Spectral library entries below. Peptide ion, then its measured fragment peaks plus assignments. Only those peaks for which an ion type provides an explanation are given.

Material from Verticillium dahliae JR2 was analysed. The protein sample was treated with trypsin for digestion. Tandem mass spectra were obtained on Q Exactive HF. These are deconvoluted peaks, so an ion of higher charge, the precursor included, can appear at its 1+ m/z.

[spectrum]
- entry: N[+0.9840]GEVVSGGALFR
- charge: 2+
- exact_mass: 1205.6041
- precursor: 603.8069
84.045/5 (immonium E-H2O), 86.097/22 (immonium L/I), 102.055/13 (immonium E), 120.081/17 (immonium F), 145.061/8 (a_2), 158.093/5 (y_1-NH3), 159.076/5 (internal-GE-CO), 169.097/1 (internal-VS-H2O),
171.149/2 (internal-VV-CO), 173.056/17 (b_2), 175.119/46 (y_1), 187.071/7 (internal-GE), 187.108/3 (internal-VS), 199.144/1 (internal-VV), 201.123/14 (internal-EV-CO), 211.108/3 (internal-EV-H2O),
229.118/13 (internal-EV), 273.120/3 (internal-SGGA), 274.103/8 (a_3), 284.088/7 (b_3-H2O), 286.141/4 (internal-GEV), 302.098/71 (b_3), 322.188/4 (y_2), 373.172/19 (a_4),
383.157/7 (b_4-H2O), 401.167/32 (b_4), 563.329/5 (y_5), 620.352/30 (y_6), 689.375/3 (y_7-H2O), 707.384/100 (y_7), 806.453/91 (y_8), 905.521/21 (y_9)
Confidence: 0.99

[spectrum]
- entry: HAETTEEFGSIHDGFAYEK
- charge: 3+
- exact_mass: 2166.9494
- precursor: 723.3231
173.092/2 (internal-AE-CO), 181.109/34 (a_2), 185.092/2 (internal-TT-H2O), 201.087/6 (internal-AE), 203.102/2 (internal-TT), 205.097/2 (internal-FG), 209.104/67 (b_2), 213.087/2 (internal-ET-H2O),
231.097/7 (internal-ET), 253.093/8 (internal-HD), 258.145/23 (y_2-H2O), 259.094/2 (internal-EE), 276.158/13 (y_2), 302.133/2 (internal-AET), 320.134/17 (b_3-H2O), 338.145/10 (b_3),
391.163/5 (internal-DGFA), 421.182/3 (b_4-H2O), 439.221/16 (y_3), 457.183/3 (internal-HDGF), 461.189/2 (internal-ETTE), 473.199/3 (b_8++), 501.709/2 (b_9++), 510.256/10 (y_4),
522.230/6 (b_5-H2O), 540.246/7 (b_5), 612.288/7 (y_11++), 651.274/5 (b_6-H2O), 657.313/7 (y_5), 669.288/26 (b_6), 714.346/33 (y_6), 717.326/5 (p-H2O+++),
747.321/2 (b_14-H2O++), 780.317/6 (b_7-H2O), 798.326/42 (b_7), 814.866/2 (y_14++), 820.852/3 (b_15-H2O++), 829.370/51 (y_7), 829.855/16 (b_15++), 915.911/7 (y_16++),
945.388/9 (b_8), 948.416/8 (y_8-H2O), 966.431/100 (y_8), 1002.418/11 (b_9), 1011.417/7 (b_18++), 1071.444/21 (b_10-H2O), 1079.512/7 (y_9), 1089.455/19 (b_10),
1166.534/9 (y_10), 1184.518/12 (b_11-H2O), 1202.526/6 (b_11), 1223.571/30 (y_11), 1370.636/23 (y_12), 1454.619/13 (b_13), 1499.682/3 (y_13), 1511.633/12 (b_14),
1628.697/3 (y_14), 1711.741/16 (b_16-H2O), 1729.748/52 (b_16), 1892.803/9 (b_17), 1941.829/3 (y_17-H2O), 1959.854/9 (y_17), 2030.886/4 (y_18)
Confidence: 0.99